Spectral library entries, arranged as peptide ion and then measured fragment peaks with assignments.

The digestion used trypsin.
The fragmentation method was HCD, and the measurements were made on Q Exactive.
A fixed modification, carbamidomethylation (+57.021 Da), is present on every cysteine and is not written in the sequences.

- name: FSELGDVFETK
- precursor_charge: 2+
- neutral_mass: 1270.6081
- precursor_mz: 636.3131
M/Z  relative abundance  label
89.060  7
96.775  5
101.071  9
102.055  16  E immonium
110.071  14
115.087  5
120.081  100  F immonium
129.102  22  y1-H2O
130.064  5
130.086  10  y1-NH3
133.085  9
136.075  16
143.117  16  internal LG-CO
147.112  15  y1
157.133  7
159.091  7
169.097  6
171.112  11  internal LG
173.091  6
173.128  9
175.118  22
185.128  5
187.107  6
187.143  6
197.127  7
199.071  6
199.179  7
201.122  11
207.112  24  a2
209.103  6
215.139  10
217.077  7
217.098  15  b2-H2O
226.117  11
228.133  9
235.106  18  b2
242.148  6
248.160  10  y2
346.138  22  b3-H2O
364.149  11  b3
371.726  7
375.200  5
377.203  6  y3
497.211  5
524.269  14  y4
623.338  9  y5
627.830  6
631.001  6
658.335  7
708.382  6
738.364  5  y6
742.445  8
785.406  7
795.385  38  y7
806.338  5
816.432  5
838.388  8
843.937  6
853.429  6
860.426  5
889.439  7
908.469  21  y8
1037.510  13  y9
1124.543  11  y10
Reliability: 0.99

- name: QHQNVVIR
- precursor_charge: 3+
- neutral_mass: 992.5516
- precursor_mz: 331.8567
M/Z  relative abundance  label
69.070  9
70.066  20
72.081  49  V immonium
74.060  3
84.045  12  Q-NH3 immonium
84.081  14
86.097  100  L/I immonium
87.055  5  N immonium
96.770  3
101.071  8  a1
102.055  4
110.071  13  H immonium
115.086  7
116.070  5
120.080  8
129.102  23
130.086  10
132.101  6
136.075  5
137.018  6
143.117  5
147.112  24
157.133  42
158.092  5  y1-NH3
175.118  31  y1
185.128  10
185.164  6
192.651  6
195.075  5
196.967  18
199.179  5
200.102  5
201.122  5
210.024  6
213.086  17
214.978  13
215.137  4
230.112  28
239.112  6
241.062  5
249.096  8  b2-NH3
249.192  6
273.125  6
278.151  5
280.146  14
281.637  6
288.202  29  y2
290.149  5
299.205  8
303.175  6
313.185  5  internal NVV
349.187  4
387.268  24  y3
400.190  9
412.289  7
417.219  7
459.233  8
460.220  12
461.277  4
461.776  5
468.217  5
477.246  15
491.197  7  b4-NH3
508.222  5  b4
Reliability: 0.95

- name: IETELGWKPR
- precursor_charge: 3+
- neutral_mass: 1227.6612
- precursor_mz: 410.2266
M/Z  relative abundance  label
86.097  100  L/I immonium
96.770  2
96.776  4
102.055  11  E immonium
120.081  5
129.102  7
136.075  2
140.070  3
143.117  2
147.112  1
157.133  2
159.091  4  W immonium
173.128  1
175.090  1
175.118  8  y1
185.091  4
195.076  3
197.128  3
201.122  1
203.102  13  internal ET-CO
213.086  6  internal ET-H2O
215.138  24  a2
231.096  19  internal ET
243.133  9  b2
272.170  19  y2
293.677  1  y4++
322.185  7  y5++
324.117  2
327.178  2
342.128  8  internal ETE-H2O
360.137  4  internal ETE
378.727  21  y6++
400.264  11  y3
400.723  1
434.244  6  y7-H2O++
443.249  6  y7++
455.209  1  b4-H2O
493.772  29  y8++
503.239  3
512.235  3
540.283  7
549.289  21  y9-H2O++
558.292  22  y9++
566.730  4
586.343  9  y4
626.329  2
643.254  1
643.364  39  y5
756.447  20  y6
885.489  7  y7
Reliability: 0.99

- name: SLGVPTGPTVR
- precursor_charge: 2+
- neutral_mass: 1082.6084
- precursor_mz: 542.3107
M/Z  relative abundance  label
80.818  2
80.823  5
80.935  1
86.097  11  L/I immonium
96.771  2
102.055  1
120.081  1
129.102  13
157.133  1
171.112  2  internal LG
173.128  20  a2
175.118  2  y1
199.107  1  internal PT
201.122  21  b2
255.170  1
258.144  51  b3
311.208  1
312.191  1
329.217  24  a4
357.211  7  b4
364.207  20  y7++
413.740  1  y8++
463.286  3
489.276  3
529.307  4  y5
560.314  2
630.351  4  y6
709.397  2
710.379  2  y7-NH3
727.406  100  y7
828.513  2
883.496  12  y9
Reliability: 0.99